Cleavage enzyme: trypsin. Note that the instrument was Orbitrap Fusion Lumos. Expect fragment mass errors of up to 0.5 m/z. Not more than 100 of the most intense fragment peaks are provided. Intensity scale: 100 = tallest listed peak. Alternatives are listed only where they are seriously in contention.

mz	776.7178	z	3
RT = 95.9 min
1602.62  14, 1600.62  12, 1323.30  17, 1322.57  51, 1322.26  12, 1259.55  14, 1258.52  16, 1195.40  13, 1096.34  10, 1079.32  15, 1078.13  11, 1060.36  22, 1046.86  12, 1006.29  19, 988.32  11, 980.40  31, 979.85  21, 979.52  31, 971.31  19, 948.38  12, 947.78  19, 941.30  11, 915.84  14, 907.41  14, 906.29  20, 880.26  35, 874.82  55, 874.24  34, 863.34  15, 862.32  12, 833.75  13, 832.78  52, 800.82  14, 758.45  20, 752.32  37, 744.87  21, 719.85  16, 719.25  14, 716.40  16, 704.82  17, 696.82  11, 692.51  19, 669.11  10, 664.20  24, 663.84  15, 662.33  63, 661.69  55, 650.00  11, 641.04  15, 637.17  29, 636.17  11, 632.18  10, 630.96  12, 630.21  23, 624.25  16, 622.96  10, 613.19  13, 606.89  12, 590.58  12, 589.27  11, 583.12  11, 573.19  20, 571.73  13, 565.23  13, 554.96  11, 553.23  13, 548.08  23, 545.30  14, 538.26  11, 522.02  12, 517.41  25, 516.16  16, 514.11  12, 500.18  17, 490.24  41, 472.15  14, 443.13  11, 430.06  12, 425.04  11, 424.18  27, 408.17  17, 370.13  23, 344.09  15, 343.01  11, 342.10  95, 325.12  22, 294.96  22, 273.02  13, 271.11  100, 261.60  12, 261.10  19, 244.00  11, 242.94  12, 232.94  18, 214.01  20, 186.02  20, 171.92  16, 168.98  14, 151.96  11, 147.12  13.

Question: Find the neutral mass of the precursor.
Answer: Using (m/z − 1.00728) × 3, the mass is 2327.132 Da.

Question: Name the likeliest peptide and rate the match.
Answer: VGNVFM[+15.9949]IGGDPM[+15.9949]VVQKAEYNK [firm, 99%]

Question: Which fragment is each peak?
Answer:
147.12	y1
261.10	y2
271.11	b3
370.13	b4
424.18	y3
490.24	y8^2
500.18	b5-NH3
517.41	b5
553.23	y4
613.19	y10^2
624.25	y5
662.33	y11^2
664.20	b6
719.25	y12^2
752.32	y6
832.78	y15^2
863.34	y7-NH3 or a9
880.26	y7
906.29	y16^2
979.52	y8
979.85	y17^2
1006.29	b10
1322.57	y11

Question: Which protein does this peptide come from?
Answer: Elongation factor P (efp, Q0K8N9), residues 9 to 29.

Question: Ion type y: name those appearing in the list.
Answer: y1, y2, y3, y4, y5, y6, y7, y8, y10, y11, y12, y15, y16 and y17.

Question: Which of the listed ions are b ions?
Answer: b3, b4, b5, b6 and b10.

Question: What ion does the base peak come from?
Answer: The m/z 271.11 peak is b3, meaning the first 3 residues (VGN), charge 1+.